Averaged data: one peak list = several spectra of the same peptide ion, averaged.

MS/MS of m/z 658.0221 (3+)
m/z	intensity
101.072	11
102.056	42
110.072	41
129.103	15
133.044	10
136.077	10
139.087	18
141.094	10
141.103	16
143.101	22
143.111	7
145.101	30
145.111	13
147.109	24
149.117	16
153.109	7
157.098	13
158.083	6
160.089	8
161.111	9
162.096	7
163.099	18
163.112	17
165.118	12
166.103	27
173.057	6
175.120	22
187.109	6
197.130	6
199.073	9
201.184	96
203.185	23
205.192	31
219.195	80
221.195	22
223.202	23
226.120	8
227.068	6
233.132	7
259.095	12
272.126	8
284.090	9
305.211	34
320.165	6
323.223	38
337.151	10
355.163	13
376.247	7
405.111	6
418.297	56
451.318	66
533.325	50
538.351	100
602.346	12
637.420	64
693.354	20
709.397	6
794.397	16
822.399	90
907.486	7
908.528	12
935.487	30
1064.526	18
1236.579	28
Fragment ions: y1 451.318; y2 538.351; y3 637.420; y6 908.528; b1 418.297; b2 533.325; b3 693.354; b4 822.399; b5 935.487; b6 1064.526; b8 1236.579; a4 794.397; a5 907.486; int. N(deam)GV 272.126; int. DC(cam)E 405.111; imm E 102.056; imm C(cam) 133.044; whole tag 305.211
Call: (itraq8)-IDC(cam)EIEN(deam)GVVSK(itraq8), 99%
Modified residues: an iTRAQ 8-plex tag on the N-terminus, carbamidomethylation on C3, deamidation on N7 and an iTRAQ 8-plex tag on K12
Chemical formula: C70[13C]14H142N20[15N]2O29S
Explained intensity: 45%
Cleavages seen: 10 of 11
Protein match: Hydrogenase-2 large chain (hybC, P0ACE0)
Location: 19-30
Residues whose order the peaks leave open: N7-G8

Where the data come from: Sampled organism(s): Escherichia coli. The spectra were recorded with HCD fragmentation.